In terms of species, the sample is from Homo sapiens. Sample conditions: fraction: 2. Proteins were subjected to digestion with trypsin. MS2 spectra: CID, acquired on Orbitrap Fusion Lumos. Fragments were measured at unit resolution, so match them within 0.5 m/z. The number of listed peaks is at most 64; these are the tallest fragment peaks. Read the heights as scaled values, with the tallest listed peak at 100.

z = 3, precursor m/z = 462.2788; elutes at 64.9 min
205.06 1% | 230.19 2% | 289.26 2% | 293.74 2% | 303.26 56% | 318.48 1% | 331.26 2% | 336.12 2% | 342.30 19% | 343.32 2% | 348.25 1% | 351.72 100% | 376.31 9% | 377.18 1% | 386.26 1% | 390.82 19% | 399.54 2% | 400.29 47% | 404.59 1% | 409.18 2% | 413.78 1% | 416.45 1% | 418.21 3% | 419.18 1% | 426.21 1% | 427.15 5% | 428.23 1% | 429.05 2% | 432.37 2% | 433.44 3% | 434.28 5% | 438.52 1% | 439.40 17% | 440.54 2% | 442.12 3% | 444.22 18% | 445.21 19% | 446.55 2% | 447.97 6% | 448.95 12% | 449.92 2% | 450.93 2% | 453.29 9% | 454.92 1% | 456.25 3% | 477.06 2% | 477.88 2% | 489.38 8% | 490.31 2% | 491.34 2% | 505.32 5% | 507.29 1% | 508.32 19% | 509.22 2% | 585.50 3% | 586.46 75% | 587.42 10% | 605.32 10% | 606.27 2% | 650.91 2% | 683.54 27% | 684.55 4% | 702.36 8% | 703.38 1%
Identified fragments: y1+ 376.31, y2+ 489.38, y3+ 586.46, y3++ 293.74, y4+ 683.54, y4++ 342.30, y5++ 390.82, y6++ 439.40, b2+ 508.32, b3+ 605.32, b3++ 303.26, b4+ 702.36, b4++ 351.72, b5++ 400.29, b6++ 448.95, b7++ 505.32, y1+ isotope 377.18, y2+ isotope 490.31, b2+ isotope 509.22, y3+ isotope 587.42, b3+ isotope 606.27, y4+ isotope 684.55, b4+ isotope 703.38
Candidates:
- [TMT6plex]-DYPPPPLK[TMT6plex] (almost certain)
Formula: C61[13C]8H107N11[15N]2O16
Precursor error: -1.6 ppm
Bond coverage: 6 of 7
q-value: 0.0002
Organism: Homo sapiens
Order taken from the database: D1-Y2